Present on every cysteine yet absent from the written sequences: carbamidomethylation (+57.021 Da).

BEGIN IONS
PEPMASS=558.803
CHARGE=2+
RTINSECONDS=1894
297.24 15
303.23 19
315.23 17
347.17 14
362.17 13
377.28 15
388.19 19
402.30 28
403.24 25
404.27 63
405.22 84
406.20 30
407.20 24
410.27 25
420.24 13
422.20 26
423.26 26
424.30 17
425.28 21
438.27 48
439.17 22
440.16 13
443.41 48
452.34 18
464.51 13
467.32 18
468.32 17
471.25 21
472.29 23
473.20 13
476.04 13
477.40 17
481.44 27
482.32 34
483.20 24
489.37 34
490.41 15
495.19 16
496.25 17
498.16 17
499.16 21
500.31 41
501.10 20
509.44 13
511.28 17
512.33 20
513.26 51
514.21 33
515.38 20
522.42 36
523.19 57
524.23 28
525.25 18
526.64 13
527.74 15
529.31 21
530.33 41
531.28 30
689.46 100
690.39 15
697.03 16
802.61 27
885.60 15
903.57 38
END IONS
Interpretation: VNTIEASVAGR (98%)
Modifications: none
Explained intensity: 24%
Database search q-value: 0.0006
Protein: Uncharacterized protein (TCDM_09288, V5AQD0)
Position in protein: 120-130
Measured neutral mass: 1115.591 Da
Interpreted peaks: y3 at 303.23, y4 at 402.30, y5 at 489.37, y7 at 689.46, y8 at 802.61, y9 at 903.57, y9(2+) at 452.34, y10(2+) at 509.44, b3 at 315.23, y5-NH3 at 472.29, b3-H2O at 297.24, b4-H2O at 410.27, b9 or y9-H2O at 885.60, y5 13C at 490.41, y7 13C at 690.39

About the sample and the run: The sample derives from Trypanosoma cruzi Dm28c. Affinity-purified proteins were run into 4–12% NuPAGE gel, silver-stained, excised and digested in-gel with trypsin; peptides were analysed by nano LC-MS/MS on C18 with an Orbitrap (data-dependent CID). Conditions of this sample: strain: Dm28c; genotype: wild type. Protease used: trypsin. The experiment used LTQ Orbitrap XL ETD as its mass spectrometer. Fragment m/z values are accurate only to about 0.5.